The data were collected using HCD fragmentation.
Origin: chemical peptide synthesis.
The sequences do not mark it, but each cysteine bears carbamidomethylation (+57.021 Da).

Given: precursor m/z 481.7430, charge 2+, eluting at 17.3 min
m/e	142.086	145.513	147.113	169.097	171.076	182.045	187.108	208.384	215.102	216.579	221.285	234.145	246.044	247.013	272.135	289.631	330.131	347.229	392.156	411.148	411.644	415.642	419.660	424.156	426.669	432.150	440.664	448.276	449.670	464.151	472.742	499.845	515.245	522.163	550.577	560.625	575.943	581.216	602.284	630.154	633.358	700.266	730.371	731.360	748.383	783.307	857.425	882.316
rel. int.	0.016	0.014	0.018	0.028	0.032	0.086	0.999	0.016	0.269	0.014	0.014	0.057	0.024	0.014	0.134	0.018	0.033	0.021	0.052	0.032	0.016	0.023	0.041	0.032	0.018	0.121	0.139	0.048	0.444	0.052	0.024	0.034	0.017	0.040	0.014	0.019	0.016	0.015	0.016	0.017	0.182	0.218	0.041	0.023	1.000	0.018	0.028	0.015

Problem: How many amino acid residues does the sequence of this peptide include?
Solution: 9 residues in total.

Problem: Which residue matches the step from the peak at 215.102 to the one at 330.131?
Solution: Subtraction gives 115.029, which matches the residue mass of aspartate (D) (115.027).

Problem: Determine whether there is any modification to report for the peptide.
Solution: No, nothing to report.

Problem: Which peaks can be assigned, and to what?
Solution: 147.11 [y_1] | 187.11 [a_2] | 215.10 [b_2] | 234.15 [y_2] | 330.13 [b_3] | 347.23 [y_3] | 448.28 [y_4] | 472.74 [parent-H2O²⁺] | 633.36 [y_6] | 730.37 [y_7-H2O] | 731.36 [y_7-NH3] | 748.38 [y_7]

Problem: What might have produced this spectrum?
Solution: DVDGQTLSK
Confidence: 99%